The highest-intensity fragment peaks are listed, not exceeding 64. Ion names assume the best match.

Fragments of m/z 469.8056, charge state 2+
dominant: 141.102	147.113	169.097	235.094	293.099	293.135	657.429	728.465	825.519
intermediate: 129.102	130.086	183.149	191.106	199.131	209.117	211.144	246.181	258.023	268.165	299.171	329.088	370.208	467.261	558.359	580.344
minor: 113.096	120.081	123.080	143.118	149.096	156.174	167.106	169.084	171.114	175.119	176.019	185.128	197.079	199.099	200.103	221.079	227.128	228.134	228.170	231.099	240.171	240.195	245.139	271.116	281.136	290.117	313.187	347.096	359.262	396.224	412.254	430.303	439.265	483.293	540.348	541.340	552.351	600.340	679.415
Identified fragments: y7+ = 728.465, y6+ = 657.429, y8+ = 825.519, y1+ = 147.113, internal PAVQA = 467.261, b6+ = 580.344, y2+ = 246.181, internal AVQA = 370.208, y5+ = 558.359, y1-H2O+ = 129.102, internal PAV = 268.165, internal AVQ = 299.171, a2+ = 183.149, y1-NH3+ = 130.086, b2+ = 211.144, y4+ = 430.303, internal PAVQ = 396.224, internal QAI = 313.187, y3+ = 359.262, internal VQAI = 412.254, a6+ = 552.351, y2-H2O+ = 228.170
Matches: {"IPAVQAIVK": "near certain"}
Modified residues: none | Error: +0.6 ppm | Intensity explained: 48% | Bond coverage: 8 of 8

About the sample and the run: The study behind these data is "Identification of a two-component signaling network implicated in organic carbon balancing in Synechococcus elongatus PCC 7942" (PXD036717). The sample was taken from Synechococcus elongatus PCC 7942 = FACHB-805. The sample: strain: PCC 7942; material: cells; genotype: sucrose export strain (CscB-SPS); extract: streptavidin-enriched biotinylated proteins; comparison: ManS-APEX2 bait versus parent strain without fusion. Enzyme: trypsin. The data come from Q Exactive. Fragment peaks have been charge-reduced to 1+ wherever their charge could be determined.